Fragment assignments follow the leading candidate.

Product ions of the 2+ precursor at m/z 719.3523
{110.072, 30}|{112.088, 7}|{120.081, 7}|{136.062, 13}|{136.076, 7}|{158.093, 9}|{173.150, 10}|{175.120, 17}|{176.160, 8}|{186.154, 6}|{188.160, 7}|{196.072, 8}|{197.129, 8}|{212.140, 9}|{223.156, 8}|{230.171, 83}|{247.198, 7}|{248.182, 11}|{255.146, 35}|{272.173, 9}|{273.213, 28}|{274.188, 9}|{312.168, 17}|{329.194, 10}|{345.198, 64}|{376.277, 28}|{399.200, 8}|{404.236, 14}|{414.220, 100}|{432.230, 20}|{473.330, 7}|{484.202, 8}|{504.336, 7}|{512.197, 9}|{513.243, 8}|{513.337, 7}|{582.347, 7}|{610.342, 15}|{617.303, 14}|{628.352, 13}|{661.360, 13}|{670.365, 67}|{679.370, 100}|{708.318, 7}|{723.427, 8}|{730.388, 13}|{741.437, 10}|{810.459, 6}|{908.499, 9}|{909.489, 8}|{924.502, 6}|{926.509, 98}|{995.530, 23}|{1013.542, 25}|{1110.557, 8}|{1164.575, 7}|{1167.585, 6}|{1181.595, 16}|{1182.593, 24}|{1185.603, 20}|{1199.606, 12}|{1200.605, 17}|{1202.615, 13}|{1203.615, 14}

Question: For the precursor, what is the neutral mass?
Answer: The calculation (m/z − 1.00728) × 2 returns 1436.690 Da.

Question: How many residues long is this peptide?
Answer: A total of 11 residues.

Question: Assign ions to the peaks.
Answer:
mz,ion
112.088,R-NH3 immonium
158.093,y1-NH3
175.120,y1
197.129,internal-PV
230.171,intact tag
255.146,y2-NH3
272.173,y2
312.168,y3-NH3
329.194,y3
345.198,b1
399.200,y4-NH3
414.220,b2-H3PO4
484.202,a2
512.197,b2
513.243,y5-NH3
610.342,b4-H3PO4
617.303,y6
670.365,parent-H3PO4(2+)
708.318,b4
723.427,b5-H3PO4
730.388,y7
810.459,b6-H3PO4
908.499,y9-H2O
909.489,y9-NH3
924.502,b7-H3PO4
926.509,y9
995.530,y10-H3PO4

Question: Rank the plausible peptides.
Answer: [TMT6plex]-DS[Phospho]PVLSNSGPR (0.99)

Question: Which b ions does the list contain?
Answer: b1, b2 and b4.

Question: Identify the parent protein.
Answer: Endoplasmic reticulum transmembrane helix translocase (Atp13a1, Q9EPE9), residues 895 to 905.